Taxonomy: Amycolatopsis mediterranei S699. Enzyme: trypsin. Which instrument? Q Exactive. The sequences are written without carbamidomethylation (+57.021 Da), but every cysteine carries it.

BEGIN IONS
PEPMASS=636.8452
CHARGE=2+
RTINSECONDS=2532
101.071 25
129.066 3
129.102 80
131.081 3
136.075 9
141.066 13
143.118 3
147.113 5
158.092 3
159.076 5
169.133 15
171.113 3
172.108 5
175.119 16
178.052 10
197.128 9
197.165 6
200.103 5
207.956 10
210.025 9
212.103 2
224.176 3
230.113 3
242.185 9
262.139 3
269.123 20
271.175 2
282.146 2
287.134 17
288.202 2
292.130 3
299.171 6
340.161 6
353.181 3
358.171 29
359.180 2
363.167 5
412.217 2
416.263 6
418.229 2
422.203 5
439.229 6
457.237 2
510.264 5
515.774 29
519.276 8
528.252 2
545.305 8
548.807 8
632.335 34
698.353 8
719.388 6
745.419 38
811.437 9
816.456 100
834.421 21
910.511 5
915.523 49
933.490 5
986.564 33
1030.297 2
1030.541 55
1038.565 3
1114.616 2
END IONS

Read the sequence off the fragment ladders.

Precursor record: m/z 636.8452 | charge 2+ | neutral mass 1271.676 Da.

With water plus a proton (19.018) as the starting point, the y ladder from the C-terminus reads:
y1 175.119: +156.101 = R
y2 288.202: +113.083 = L/I
y3 416.263: +128.061 = Q
y4 545.305: +129.042 = E
y5 632.335: +87.030 = S
y6 745.419: +113.084 = L/I
y7 816.456: +71.037 = A
y8 915.523: +99.067 = V
y9 986.564: +71.041 = A
y10 1114.616: +128.052 = Q
From the final y ion to the full peptide (MH+): 158.07 = possibly A + S, or G + T

b series, read from the N-terminus, beginning at a proton (1.007):
b2 159.076: +158.069 = possibly A + S, or G + T
b3 287.134: +128.058 = Q
b4 358.171: +71.037 = A
b5 457.237: +99.066 = V

Sequence with mass gaps: [gap 158.069]QAVALSEQLR. L = Leu or Ile.

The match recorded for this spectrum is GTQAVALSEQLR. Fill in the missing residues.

158.069 Da is GT, whose residues add up to 158.069.
Total: 1271.683 Da calculated, 1271.676 Da from the precursor.

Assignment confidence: 0.90
Labelled peaks: Q immonium = 101.071; a2 = 131.081; b2-18 = 141.066; int(AV-28) = 143.118; y1-17 = 158.092; b2 = 159.076; int(AV) = 171.113; int(QA-28) = 172.108; y1 = 175.119; int(QA) = 200.103; int(TQ-18) = 212.103; int(TQ) = 230.113; b3-18 = 269.123; y2-17 = 271.175; b3 = 287.134; y2 = 288.202; int(QAV) = 299.171; b4-18 = 340.161; b4 = 358.171; y3 = 416.263; b5-18 = 439.229; b5 = 457.237; b6-18 = 510.264; y4 = 545.305; y10-18^2 = 548.807; y5 = 632.335; y6 = 745.419; y7 = 816.456; y8 = 915.523; y9 = 986.564; y10 = 1114.616